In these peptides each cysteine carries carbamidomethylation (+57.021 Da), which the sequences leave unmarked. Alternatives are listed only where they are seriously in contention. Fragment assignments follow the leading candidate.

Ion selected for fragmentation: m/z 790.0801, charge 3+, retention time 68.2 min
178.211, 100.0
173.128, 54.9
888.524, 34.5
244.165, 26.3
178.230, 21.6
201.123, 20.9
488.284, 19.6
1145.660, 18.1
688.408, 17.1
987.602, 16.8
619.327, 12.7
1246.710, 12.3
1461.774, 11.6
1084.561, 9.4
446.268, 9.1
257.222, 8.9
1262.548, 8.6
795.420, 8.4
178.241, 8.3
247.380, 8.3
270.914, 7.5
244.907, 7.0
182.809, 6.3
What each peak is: 446.268 is y4 | 688.408 is y5 +K[GG] | 888.524 is y7 +TV | 987.602 is y8 +V | 1145.660 is y10 +SA | 1246.710 is y11 +T | 1084.561 is y20^2+ | 201.123 is b2 +TV | 173.128 is a2 | 244.165 is a3
Sequence: TVAGGAWTYNTTSAVTVK[GG]SAIR
Chance of being right: 0.90
Backbone bonds with an ion: 7 of 21 | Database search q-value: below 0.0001 | From protein: Large ribosomal subunit protein eL43 (RPL37A, P61513) | Location: 63-84 | Neutral mass: 2367.218 Da

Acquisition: In terms of species, the sample is from Homo sapiens. Experimental condition: strain: HEK293T; material: cells; genotype: mysterin wild type overexpression; extract: K-ε-GG ubiquitin remnant peptide enrichment. Digestion of the proteins employed trypsin. Recorded with HCD fragmentation (instrument: Orbitrap Fusion Lumos).